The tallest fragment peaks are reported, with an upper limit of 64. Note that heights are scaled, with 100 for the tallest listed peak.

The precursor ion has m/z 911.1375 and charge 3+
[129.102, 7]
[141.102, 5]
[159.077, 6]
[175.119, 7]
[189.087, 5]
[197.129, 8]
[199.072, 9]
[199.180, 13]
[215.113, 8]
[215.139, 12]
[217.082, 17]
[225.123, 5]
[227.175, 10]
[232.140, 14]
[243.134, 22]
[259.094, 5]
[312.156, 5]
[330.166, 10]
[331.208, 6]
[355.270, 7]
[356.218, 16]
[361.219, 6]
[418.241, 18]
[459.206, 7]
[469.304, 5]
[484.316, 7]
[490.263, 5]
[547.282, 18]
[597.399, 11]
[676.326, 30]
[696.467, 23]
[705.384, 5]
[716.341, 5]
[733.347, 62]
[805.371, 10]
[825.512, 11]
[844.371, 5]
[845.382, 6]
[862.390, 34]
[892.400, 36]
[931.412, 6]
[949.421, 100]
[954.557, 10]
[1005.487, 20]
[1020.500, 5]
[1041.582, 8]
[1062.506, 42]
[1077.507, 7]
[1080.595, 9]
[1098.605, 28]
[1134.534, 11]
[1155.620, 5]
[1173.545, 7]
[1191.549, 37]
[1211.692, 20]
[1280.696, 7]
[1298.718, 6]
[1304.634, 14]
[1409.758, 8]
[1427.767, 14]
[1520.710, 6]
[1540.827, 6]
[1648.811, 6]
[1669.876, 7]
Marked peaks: nothing assigned
Top candidate: no confident match
Neutral mass: 2730.391 Da

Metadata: The sample under study is from Escherichia coli. Sample conditions: strain: JW0336 (Keio collection, lacI deletion); material: affinity-purified Pdu microcompartments; treatment: L-arabinose induction; dose: 0.4% L-arabinose; time: 1 h induction; medium: M9 minimal medium with 0.2% glucose; extract: SDS-PAGE gel band tryptic digest; method: nanoLC C18, solariX XR FT-ICR, HCD MS/MS. The proteins were cleaved with trypsin. The technique used to fragment the peptides was HCD.